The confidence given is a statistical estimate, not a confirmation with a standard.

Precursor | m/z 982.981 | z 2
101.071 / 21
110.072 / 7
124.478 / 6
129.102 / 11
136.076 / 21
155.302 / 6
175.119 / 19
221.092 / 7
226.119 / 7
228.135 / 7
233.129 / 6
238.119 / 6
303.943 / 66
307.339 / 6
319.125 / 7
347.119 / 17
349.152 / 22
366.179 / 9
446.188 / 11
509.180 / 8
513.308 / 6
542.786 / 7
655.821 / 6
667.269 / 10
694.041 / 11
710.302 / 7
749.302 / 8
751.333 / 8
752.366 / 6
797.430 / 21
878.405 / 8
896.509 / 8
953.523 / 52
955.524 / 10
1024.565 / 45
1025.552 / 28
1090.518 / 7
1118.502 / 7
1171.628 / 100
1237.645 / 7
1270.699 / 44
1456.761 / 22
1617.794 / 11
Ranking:
#1 YGQC(cam)WVFAGVFNTFLR, probability 99%
Modifications: carbamidomethylation on C4; Formula: C94H129N23O22S; Calculated mass: 1963.9403 Da; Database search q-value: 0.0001; From protein: Coagulation factor XIII A chain (F13a1, Q8BH61); Protein's organism: Mus musculus
Annotation: 175.119 (y1 +R) | 797.430 (y6) | 896.509 (y7 +V) | 953.523 (y8 +G) | 1024.565 (y9 +A) | 1171.628 (y10 +F) | 1270.699 (y11 +V) | 1456.761 (y12 +W) | 221.092 (b2 +YG) | 349.152 (b3 +Q) | 509.180 (b4 +C(cam)) | 228.135 (int. AGV) | 319.125 (int. C(cam)W-CO) | 347.119 (int. C(cam)W) | 446.188 (int. C(cam)WV) | 101.071 (imm(Q)) | 136.076 (imm(Y))

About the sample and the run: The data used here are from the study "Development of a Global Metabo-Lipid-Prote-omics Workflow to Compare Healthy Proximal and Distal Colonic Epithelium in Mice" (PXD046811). Organism: Mus musculus. Cleaved with trypsin. The fragmentation method was HCD, and the measurements were made on Q Exactive HF-X.